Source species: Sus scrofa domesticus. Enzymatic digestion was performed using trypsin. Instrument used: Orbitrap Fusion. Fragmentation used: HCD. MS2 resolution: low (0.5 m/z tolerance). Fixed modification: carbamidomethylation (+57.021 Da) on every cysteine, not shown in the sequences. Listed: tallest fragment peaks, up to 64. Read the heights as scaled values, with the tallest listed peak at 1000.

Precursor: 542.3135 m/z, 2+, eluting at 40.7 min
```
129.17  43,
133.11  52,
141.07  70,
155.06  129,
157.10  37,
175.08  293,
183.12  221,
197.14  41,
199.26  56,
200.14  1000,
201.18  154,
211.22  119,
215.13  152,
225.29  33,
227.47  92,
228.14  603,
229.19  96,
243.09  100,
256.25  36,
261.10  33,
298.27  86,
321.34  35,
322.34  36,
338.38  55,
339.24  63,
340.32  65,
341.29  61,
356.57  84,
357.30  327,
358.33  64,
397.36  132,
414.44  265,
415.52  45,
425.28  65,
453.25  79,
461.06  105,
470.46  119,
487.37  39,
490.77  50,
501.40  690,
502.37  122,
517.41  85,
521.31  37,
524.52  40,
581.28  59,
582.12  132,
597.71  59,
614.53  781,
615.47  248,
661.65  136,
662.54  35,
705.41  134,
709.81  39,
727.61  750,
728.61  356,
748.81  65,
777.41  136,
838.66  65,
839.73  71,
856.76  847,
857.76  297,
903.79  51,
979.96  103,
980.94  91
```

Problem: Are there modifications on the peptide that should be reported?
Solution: Modifications to report: none.

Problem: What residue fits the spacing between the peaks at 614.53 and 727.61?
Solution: The step is 113.08; leucine or isoleucine (L/I) has residue mass 113.08 and matches it.

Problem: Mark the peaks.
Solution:
414.44	y4
501.40	y5
614.53	y6
727.61	y7
856.76	y8
228.14	b2
357.30	b3
470.46	b4
397.36	y4-NH3
211.22	b2-NH3
339.24	b3-H2O
340.32	b3-NH3
200.14	a2
358.33	b3 iso1
415.52	y4 iso1
502.37	y5 iso1
615.47	y6 iso1
728.61	y7 iso1
857.76	y8 iso1

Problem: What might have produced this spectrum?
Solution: NLELLSPAAR, probability 99%

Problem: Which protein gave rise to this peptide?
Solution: Prominin 2 (A0A8D1F4C8), residues 595 to 604; the same sequence is also encoded elsewhere (other genes: 26).

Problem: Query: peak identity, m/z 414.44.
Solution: m/z 414.44 is labelled y4, which refers to the last 4 residues (PAAR), charge 1+.

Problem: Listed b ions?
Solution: b2, b3 and b4.